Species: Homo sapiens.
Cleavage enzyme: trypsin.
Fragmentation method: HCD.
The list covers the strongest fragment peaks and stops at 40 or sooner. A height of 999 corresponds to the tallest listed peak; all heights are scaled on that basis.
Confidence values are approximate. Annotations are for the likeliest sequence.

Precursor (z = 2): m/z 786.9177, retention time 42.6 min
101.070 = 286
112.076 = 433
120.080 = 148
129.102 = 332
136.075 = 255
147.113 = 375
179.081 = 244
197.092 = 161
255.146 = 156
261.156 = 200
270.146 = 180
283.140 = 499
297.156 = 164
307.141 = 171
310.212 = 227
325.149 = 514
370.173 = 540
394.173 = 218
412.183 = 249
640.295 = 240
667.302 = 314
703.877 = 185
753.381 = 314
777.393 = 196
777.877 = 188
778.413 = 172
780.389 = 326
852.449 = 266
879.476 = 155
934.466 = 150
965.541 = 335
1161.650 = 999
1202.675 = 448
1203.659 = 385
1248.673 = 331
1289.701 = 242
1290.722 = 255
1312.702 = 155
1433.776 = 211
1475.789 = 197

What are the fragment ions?
147.113 = y_1; 640.295 = y_5; 753.381 = y_6; 852.449 = y_7; 965.541 = y_8; 1161.650 = y_10; 1248.673 = y_11; 1433.776 = y_13; 197.092 = b_2; 325.149 = b_3; 412.183 = b_4; 129.102 = y_1-H2O; 179.081 = b_2-H2O; 307.141 = b_3-H2O; 394.173 = b_4-H2O; 112.076 = a_1; 297.156 = a_3; 778.413 = precursor-NH3 2+; 310.212 = int PVL; 370.173 = int GQSP; 101.070 = imm(Q); 136.075 = imm(Y)

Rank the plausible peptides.
[+42.0106]-PGQSPVLVIYQDSK
Conf.: near certain, 99%
Other candidates: none found

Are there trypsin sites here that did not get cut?
None present.

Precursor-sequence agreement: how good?
The m/z should be 786.9170 in theory, so the error is +0.8 ppm.

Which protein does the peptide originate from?
Immunoglobulin lambda variable 3-1 (IGLV3-1, P01715), residues 58 to 71.